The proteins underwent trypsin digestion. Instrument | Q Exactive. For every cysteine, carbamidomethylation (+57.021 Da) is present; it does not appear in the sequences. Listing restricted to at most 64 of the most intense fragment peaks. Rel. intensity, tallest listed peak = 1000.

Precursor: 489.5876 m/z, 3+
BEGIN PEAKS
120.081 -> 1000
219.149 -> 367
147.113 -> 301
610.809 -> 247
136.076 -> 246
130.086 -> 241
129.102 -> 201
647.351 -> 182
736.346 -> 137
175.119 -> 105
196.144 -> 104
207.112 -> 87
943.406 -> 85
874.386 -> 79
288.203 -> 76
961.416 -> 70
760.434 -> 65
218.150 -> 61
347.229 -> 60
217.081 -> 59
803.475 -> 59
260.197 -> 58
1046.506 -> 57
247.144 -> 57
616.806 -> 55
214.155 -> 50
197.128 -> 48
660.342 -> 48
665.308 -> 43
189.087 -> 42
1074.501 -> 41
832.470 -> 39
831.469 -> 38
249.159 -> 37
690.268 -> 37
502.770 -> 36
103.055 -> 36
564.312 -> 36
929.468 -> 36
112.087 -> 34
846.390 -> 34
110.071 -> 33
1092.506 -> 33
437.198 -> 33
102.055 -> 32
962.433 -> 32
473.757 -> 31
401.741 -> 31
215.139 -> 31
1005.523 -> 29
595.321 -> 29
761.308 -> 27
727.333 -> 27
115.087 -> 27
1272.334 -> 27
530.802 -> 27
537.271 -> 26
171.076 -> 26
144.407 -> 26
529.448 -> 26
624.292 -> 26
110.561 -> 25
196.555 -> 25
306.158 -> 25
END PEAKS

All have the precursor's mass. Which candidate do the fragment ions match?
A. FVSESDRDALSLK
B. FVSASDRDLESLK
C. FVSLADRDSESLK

Select A (FVSESDRDALSLK). Compare the matched b and y ions: 8 for A, 6 for B and 6 for C.

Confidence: 99%
Ions assigned:
y1: 147.113
y2: 260.197
y3: 347.229
y7^2+: 401.741
y9^2+: 502.770
y11^2+: 610.809
y12^2+: 660.342
b2: 247.144
y1-H2O: 129.102
y1-NH3: 130.086
a2: 219.149
int(SE-CO): 189.087
int(SE): 217.081
immonium E: 102.055
immonium R-NH3: 112.087
immonium F: 120.081